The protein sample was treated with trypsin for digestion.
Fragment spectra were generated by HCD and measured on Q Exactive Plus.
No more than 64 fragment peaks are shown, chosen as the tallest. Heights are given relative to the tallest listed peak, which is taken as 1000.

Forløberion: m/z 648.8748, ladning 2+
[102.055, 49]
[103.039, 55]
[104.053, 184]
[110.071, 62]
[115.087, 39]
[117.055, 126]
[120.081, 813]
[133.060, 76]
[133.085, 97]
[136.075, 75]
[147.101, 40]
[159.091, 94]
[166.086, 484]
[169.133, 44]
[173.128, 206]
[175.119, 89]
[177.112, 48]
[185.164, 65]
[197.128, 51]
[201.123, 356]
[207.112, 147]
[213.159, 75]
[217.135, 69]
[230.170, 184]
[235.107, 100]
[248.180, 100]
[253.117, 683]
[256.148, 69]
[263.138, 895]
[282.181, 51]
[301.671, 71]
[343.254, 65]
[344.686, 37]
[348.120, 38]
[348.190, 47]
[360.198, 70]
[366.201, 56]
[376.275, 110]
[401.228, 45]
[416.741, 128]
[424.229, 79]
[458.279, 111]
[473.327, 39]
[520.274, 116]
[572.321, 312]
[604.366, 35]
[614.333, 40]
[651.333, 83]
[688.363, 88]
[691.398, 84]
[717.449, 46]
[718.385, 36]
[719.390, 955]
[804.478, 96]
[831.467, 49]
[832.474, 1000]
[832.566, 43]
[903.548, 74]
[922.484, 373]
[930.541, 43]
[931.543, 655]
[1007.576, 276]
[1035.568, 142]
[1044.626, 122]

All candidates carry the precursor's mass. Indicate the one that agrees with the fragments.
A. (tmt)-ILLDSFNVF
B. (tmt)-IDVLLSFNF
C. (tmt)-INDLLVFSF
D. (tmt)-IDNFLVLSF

It's D: (tmt)-IDNFLVLSF.

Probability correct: 99%
Annotation: {"y1": 166.09, "y2": 253.12, "y3": 366.20, "b1": 343.25, "b2": 458.28, "b3": 572.32, "b4": 719.39, "b5": 832.47, "b6": 931.54, "b7": 1044.63, "y2-H2O": 235.11, "y3-H2O": 348.19, "a4": 691.40, "a5": 804.48, "a6": 903.55, "int. LS-CO": 173.13, "int. LV-CO": 185.16, "int. LS": 201.12, "int. LV": 213.16, "imm. F": 120.08, "tag ion": 230.17}